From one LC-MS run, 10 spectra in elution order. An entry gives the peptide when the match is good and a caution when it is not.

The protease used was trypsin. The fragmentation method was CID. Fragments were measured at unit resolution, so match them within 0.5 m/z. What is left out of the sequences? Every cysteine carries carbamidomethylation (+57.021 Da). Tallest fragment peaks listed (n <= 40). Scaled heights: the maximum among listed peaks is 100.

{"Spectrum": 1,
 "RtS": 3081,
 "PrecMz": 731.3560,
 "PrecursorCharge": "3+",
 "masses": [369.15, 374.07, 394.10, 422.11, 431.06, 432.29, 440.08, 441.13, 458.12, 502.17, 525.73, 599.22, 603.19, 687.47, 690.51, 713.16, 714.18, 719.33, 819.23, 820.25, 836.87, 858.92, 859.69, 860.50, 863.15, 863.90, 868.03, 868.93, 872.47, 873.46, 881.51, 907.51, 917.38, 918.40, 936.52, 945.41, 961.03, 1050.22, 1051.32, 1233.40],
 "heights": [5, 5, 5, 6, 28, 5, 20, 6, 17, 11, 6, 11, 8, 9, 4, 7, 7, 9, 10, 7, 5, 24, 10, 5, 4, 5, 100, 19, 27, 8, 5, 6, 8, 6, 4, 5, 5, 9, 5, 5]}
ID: SLASVPQQN(deam)GFSGVSETAGAQR, 0.60 or SLASVPQQ(deam)NGFSGVSETAGAQR, 0.15 or SLASVPQ(deam)QNGFSGVSETAGAQR, 0.10
Same sequence; the site is what is uncertain.
Annotation (top candidate): 868.03 y_17²⁺, 431.06 y_4, 872.47 b_18-H2O²⁺, 858.92 y_17-H2O²⁺, 440.08 b_5-H2O, 458.12 b_5, 502.17 y_5, 819.23 y_8 or y_16²⁺, 687.47 b_14²⁺, 917.38 y_18²⁺, 603.19 y_6, 441.13 b_5-H2O+i, 836.87 b_17-H2O²⁺, 961.03 y_19²⁺, 374.07 y_3, 945.41 b_20²⁺, 881.51 b_18²⁺, 936.52 b_20-H2O²⁺

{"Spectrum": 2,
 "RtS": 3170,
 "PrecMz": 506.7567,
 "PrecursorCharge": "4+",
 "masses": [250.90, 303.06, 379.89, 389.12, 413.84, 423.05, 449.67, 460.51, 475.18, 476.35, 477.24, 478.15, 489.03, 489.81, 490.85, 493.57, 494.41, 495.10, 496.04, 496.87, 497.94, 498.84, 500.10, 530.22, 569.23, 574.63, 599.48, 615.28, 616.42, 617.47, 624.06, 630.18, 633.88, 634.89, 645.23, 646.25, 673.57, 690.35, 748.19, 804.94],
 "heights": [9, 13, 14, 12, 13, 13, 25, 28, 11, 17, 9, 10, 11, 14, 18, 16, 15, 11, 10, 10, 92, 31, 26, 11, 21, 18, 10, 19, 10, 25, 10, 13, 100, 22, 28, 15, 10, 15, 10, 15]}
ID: KHADSVAELGEQ(deam)IDNLQR, 0.85
Matched intensity: 33%; Bond coverage: 7 of 17
Annotation: 633.88 b_12²⁺, 645.23 y_5, 569.23 b_11²⁺, 476.35 b_9²⁺, 646.25 y_5+i, 804.94 b_15²⁺, 690.35 b_13²⁺, 379.89 y_6²⁺ or b_11³⁺, 303.06 y_2, 530.22 y_4, 748.19 b_14²⁺

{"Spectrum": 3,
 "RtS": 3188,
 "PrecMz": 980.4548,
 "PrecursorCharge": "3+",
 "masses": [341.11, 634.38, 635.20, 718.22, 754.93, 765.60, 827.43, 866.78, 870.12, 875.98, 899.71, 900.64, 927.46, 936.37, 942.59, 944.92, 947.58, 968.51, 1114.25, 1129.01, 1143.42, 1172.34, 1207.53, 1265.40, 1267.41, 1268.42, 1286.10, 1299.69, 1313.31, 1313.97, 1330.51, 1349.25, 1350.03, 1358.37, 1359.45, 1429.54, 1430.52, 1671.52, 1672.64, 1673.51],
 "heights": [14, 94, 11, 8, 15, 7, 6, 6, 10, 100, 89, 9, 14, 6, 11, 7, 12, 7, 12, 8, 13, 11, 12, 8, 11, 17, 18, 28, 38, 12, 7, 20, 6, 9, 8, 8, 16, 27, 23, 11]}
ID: LEAPDADELPRSDFDPGQDTYQHPPK via the M+1 peak, 0.70 or LEAPDADELPR(cit)SDFDPGQDTYQHPPK, 0.10
Annotation (top candidate): 875.98 b_16-H2O²⁺ or y_23³⁺, 634.38 y_11²⁺, 899.71 y_24³⁺, 1313.31 y_23²⁺, 1299.69 b_23²⁺, 1671.52 b_15, 1672.64 b_15+i, 341.11 y_3, 1207.53 b_11, 1114.25 y_19²⁺, 942.59 y_25³⁺, 1267.41 y_11, 870.12 y_7, 765.60 y_13²⁺, 944.92 y_16²⁺, 827.43 b_15-H2O²⁺

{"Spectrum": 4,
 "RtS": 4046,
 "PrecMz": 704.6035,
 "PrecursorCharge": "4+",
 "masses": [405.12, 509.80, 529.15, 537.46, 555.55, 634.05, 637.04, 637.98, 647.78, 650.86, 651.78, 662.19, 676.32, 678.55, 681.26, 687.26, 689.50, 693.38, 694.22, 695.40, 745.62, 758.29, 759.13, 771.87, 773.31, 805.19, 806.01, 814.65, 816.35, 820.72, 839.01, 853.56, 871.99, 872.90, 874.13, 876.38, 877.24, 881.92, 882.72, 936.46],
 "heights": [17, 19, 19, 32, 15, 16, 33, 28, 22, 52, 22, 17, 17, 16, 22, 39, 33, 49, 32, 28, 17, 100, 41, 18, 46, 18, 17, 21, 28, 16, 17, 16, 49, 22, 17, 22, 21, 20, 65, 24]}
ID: GIIQHAPNLENIELYWN(deam)SYNNRR, 0.50 or GIIQHAPNLENIELYWNSYNN(deam)RR, 0.15 or GIIQHAPNLENIELYWNSYN(deam)NRR, 0.15 or GIIQHAPNLEN(deam)IELYWNSYNNRR, 0.05
Same sequence; the site is what is uncertain.
Annotation (top candidate): 758.29 y_11²⁺, 882.72 y_21³⁺, 650.86 b_12²⁺, 871.99 y_13²⁺, 537.46 b_10²⁺, 936.46 y_14²⁺, 771.87 b_14²⁺, 853.56 b_15²⁺

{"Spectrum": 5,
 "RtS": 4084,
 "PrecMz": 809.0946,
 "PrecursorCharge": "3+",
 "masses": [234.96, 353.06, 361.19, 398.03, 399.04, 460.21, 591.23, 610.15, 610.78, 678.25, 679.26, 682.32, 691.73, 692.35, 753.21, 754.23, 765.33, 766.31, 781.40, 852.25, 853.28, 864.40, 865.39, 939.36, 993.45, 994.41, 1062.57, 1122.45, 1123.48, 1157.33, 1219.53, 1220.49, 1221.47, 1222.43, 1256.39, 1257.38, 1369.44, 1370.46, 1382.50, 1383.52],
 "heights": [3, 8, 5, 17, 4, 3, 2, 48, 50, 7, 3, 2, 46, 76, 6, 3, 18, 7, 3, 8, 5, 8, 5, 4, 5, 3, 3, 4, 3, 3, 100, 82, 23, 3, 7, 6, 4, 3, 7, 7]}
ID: none found

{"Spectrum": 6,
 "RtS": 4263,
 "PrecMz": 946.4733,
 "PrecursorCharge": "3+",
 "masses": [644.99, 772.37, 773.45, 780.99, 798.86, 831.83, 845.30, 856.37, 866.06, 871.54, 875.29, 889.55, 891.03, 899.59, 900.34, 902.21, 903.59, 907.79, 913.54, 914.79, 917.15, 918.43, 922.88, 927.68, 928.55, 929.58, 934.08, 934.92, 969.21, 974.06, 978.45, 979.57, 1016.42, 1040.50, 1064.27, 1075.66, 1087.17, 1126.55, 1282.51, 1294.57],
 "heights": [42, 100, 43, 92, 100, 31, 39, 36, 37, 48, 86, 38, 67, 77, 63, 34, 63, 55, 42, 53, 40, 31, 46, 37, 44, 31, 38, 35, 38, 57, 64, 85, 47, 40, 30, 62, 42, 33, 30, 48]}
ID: QVEALGLATGVSPAPGTPS(ph)PPPAATVTDR, 0.70 or QVEALGLATGVSPAPGT(ph)PSPPPAATVTDR, 0.10
Same sequence; the site is what is uncertain.
Annotation (top candidate): 772.37 y_15²⁺, 978.45 y_20²⁺, 907.79 b_19²⁺, 1294.57 b_14, 927.68 y_9, 856.37 y_17²⁺, 1126.55 b_12, 1064.27 y_22²⁺

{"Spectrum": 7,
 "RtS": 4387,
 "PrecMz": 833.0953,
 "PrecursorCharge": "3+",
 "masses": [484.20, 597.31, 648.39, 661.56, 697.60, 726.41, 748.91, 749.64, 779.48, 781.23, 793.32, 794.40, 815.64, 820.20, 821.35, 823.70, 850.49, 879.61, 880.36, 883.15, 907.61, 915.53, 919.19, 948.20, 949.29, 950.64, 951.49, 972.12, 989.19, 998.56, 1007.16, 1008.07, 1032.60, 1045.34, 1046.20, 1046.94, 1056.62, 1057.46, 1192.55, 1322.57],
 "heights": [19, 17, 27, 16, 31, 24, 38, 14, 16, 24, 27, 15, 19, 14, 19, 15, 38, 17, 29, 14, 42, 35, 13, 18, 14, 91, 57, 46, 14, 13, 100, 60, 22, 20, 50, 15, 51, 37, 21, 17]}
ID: IGDVVLSIDGISAQGMTHLEAQNK via the M+1 peak, 0.80
Annotation: 1007.16 y_19²⁺, 950.64 y_18²⁺, 1056.62 y_20²⁺, 850.49 y_16²⁺, 793.32 y_15²⁺, 1192.55 y_23²⁺, 821.35 y_7-H2O, 484.20 b_5, 597.31 b_6

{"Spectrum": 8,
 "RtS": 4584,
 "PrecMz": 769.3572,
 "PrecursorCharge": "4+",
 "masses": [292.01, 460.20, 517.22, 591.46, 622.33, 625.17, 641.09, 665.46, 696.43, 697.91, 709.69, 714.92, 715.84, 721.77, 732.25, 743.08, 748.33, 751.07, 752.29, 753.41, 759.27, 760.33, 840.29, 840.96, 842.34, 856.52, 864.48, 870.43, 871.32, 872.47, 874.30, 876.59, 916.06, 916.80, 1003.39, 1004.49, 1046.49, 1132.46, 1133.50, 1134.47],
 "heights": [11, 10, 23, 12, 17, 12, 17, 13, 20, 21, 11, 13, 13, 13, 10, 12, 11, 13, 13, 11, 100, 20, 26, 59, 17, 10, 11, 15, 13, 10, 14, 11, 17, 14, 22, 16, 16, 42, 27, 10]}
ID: MKEEEVEALLAGQEDSN(deam)GCINYEAFVK, 0.30 or MKEEEVEALLAGQEDSNGCINYEAFVK via the M+1 peak, 0.20
Annotation (top candidate): 759.27 y_13²⁺, 622.33 b_11²⁺, 1046.49 b_19²⁺, 870.43 y_7, 916.80 y_16²⁺, 714.92 b_13²⁺

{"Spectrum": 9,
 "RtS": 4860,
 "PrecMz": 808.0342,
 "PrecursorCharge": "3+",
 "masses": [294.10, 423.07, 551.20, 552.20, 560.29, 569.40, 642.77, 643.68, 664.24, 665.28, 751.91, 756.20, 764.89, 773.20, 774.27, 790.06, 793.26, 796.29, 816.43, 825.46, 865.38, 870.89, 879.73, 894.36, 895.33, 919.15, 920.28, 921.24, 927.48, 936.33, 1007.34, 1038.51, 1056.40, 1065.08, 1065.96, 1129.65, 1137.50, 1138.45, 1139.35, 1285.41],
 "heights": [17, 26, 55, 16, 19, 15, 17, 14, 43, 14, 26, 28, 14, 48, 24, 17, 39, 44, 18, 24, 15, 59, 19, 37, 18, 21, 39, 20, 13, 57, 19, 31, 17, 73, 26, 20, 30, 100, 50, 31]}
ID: AGAEGSSNVFSMFDQTQ(deam)IQEFK, 0.80 or AGAEGSSNVFSMFDQTQIQ(deam)EFK, 0.10
Same sequence; the site is what is uncertain.
Annotation (top candidate): 1138.45 b_21²⁺ or b_12, 1065.08 b_20²⁺, 870.89 b_17-H2O²⁺, 936.33 b_18²⁺, 551.20 y_4, 773.20 b_9, 664.24 y_5, 793.26 y_6, 920.28 b_10, 894.36 y_7, 1038.51 y_18-H2O²⁺, 1285.41 b_13, 1137.50 y_9, 423.07 y_3, 751.91 y_12²⁺, 825.46 y_13²⁺, 774.27 b_9+i, 921.24 b_10+i, 1129.65 b_21-H2O²⁺, 879.73 b_17²⁺, 1007.34 b_11, 895.33 y_7+i, 816.43 y_13-H2O²⁺, 294.10 y_2, 642.77 y_10²⁺, 552.20 y_4+i, 569.40 y_9²⁺ or b_12²⁺, 764.89 b_15²⁺, 665.28 y_5+i, 927.48 b_18-H2O²⁺

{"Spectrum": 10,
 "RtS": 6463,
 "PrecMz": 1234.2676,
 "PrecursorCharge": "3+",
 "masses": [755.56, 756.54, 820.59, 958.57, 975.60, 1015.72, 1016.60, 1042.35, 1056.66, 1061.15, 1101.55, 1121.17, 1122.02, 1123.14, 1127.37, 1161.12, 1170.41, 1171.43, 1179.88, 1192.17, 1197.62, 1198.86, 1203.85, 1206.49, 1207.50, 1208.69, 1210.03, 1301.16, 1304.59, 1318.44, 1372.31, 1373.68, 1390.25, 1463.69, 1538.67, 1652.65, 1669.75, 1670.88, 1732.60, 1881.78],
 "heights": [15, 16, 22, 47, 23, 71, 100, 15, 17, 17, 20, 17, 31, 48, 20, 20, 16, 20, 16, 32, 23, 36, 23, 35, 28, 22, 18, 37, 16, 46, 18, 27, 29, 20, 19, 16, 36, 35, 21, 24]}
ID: TLPYLVSNVIELLDVDPNDQEEDGANIDLDSQR via the M+1 peak, 0.50 or TLPYLVSN(deam)VIELLDVDPNDQEEDGANIDLDSQR, 0.05
Annotation (top candidate): 1015.72 y_18²⁺, 1123.14 y_20²⁺, 958.57 y_17²⁺, 1669.75 b_15, 1670.88 b_15+i, 1881.78 b_17, 1463.69 y_26²⁺, 1170.41 y_21-H2O²⁺, 1179.88 y_21²⁺, 1652.65 b_15-NH3